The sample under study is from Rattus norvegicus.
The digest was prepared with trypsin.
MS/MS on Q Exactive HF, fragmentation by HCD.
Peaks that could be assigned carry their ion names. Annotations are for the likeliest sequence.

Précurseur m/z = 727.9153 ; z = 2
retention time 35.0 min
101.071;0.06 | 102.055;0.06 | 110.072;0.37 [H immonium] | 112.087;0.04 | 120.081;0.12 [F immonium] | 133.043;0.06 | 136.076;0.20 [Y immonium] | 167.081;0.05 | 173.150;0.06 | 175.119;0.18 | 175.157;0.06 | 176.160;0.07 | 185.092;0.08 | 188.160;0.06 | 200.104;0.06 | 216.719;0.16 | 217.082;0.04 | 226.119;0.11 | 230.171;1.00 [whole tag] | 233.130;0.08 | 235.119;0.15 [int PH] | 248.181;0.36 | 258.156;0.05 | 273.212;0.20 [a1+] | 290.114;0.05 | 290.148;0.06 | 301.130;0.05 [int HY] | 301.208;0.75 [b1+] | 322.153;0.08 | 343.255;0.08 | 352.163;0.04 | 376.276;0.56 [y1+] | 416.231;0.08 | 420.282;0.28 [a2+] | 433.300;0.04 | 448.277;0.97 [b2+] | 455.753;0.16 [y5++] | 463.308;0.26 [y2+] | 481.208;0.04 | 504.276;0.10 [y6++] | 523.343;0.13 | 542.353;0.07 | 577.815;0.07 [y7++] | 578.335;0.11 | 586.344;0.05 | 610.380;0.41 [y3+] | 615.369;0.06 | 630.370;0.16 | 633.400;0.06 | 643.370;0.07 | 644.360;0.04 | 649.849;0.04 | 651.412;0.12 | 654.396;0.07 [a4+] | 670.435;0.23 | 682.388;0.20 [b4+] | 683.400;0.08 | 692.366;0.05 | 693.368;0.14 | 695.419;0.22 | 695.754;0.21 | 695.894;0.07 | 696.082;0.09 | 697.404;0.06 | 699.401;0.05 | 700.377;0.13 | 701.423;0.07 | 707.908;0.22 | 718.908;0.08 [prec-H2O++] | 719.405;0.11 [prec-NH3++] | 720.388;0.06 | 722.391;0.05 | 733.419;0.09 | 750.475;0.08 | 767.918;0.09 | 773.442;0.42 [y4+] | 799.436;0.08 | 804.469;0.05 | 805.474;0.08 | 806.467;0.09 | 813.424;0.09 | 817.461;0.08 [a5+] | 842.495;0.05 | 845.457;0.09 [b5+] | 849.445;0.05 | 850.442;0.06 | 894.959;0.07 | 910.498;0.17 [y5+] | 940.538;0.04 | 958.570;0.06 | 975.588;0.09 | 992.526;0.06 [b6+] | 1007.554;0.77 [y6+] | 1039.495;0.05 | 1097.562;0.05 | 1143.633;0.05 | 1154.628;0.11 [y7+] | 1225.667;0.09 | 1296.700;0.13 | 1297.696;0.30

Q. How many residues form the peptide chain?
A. Number of residues: 8.

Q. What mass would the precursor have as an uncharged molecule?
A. 1453.816 Da; that is (m/z − 1.00728) times 2.

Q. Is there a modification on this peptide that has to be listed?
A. Yes. Modification entry: a TMT 6/10/11-plex tag on the N-terminus and a TMT 6/10/11-plex tag on K8.

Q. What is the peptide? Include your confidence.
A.
1. (tmt)-AFPHYFSK(tmt)	very high, 99%

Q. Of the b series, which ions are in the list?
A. b1, b2, b4, b5 and b6.

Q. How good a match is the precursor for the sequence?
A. m/z (calc) = 727.9135; error = +2.5 ppm.

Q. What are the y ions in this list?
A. y1, y2, y3, y4, y5, y6 and y7.